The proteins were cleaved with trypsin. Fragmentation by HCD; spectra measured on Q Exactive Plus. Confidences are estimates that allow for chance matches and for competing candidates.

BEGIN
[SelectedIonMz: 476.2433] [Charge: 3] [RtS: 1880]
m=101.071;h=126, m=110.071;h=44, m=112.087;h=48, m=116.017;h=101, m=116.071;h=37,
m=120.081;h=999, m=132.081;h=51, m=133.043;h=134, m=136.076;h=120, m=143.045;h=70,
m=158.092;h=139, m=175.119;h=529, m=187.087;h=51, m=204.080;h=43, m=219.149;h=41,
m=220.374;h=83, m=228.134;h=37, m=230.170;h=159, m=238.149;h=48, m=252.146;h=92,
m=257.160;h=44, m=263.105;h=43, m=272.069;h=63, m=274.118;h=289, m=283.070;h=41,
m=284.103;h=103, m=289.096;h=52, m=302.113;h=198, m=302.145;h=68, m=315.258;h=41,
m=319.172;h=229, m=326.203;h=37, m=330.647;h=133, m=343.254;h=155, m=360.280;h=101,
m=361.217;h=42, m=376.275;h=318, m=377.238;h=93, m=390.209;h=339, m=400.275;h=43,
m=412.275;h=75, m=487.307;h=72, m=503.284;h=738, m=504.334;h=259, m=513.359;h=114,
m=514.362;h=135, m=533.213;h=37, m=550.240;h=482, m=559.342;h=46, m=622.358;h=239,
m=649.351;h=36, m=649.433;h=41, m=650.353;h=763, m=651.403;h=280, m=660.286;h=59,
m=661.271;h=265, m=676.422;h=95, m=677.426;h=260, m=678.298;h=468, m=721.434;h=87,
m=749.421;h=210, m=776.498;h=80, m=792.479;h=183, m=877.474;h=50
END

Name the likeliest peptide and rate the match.
1) [TMT6plex]-IC[Carbamidomethyl]FVQC[Carbamidomethyl]AGSR 99%

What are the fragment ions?
m/z 101.071: Q immonium
m/z 112.087: R-NH3 immonium
m/z 120.081: F immonium
m/z 133.043: C(cam) immonium
m/z 158.092: y1-NH3
m/z 175.119: y1
m/z 228.134: internal VQ
m/z 230.170: cleaved tag
m/z 289.096: internal QC[Carbamidomethyl]
m/z 302.145: y3-NH3
m/z 315.258: a1
m/z 319.172: y3
m/z 330.647: y6-H2O^2
m/z 343.254: b1
m/z 390.209: y4
m/z 503.284: b2
m/z 533.213: y5-NH3
m/z 550.240: y5
m/z 622.358: a3
m/z 650.353: b3
m/z 660.286: y6-H2O
m/z 661.271: y6-NH3
m/z 678.298: y6
m/z 749.421: b4
m/z 877.474: b5

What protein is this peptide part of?
CoB--CoM heterodisulfide reductase iron-sulfur subunit A family protein (DQK91_00235, A0A6P1ZKR0), residues 238 to 247.

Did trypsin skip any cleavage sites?
The peptide contains none.

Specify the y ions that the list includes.
y1, y3, y4, y5 and y6.